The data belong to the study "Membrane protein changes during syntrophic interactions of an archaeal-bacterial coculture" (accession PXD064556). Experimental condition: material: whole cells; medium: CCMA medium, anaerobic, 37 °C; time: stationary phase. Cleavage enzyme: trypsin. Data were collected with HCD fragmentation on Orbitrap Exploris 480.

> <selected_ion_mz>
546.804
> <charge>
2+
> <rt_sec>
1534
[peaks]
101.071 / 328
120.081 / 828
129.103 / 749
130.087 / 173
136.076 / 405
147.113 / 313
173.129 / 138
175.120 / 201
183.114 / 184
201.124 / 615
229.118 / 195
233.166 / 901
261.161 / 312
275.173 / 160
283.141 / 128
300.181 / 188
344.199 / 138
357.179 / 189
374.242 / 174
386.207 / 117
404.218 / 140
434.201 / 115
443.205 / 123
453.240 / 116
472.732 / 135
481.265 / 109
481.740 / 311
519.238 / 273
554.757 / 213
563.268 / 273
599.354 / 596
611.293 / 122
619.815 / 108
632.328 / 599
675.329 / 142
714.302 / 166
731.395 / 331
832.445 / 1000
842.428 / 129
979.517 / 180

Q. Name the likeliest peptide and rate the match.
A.
1. LFTVIDEQK [confident]

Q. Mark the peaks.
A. 147.113 (y(1)), 275.173 (y(2)), 404.218 (y(3)), 519.238 (y(4)), 632.328 (y(5)), 731.395 (y(6)), 832.445 (y(7)), 979.517 (y(8)), 261.161 (b(2)), 129.103 (y(1)-H2O), 130.087 (y(1)-NH3), 386.207 (y(3)-H2O), 344.199 (b(3)-H2O), 233.166 (a(2)), 173.129 (int(TV-CO)), 183.114 (int(TV-H2O)), 201.124 (int(TV)), 229.118 (int(ID)), 101.071 (imm Q), 120.081 (imm F)

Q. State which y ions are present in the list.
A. y1, y2, y3, y4, y5, y6, y7 and y8.

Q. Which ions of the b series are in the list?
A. b2.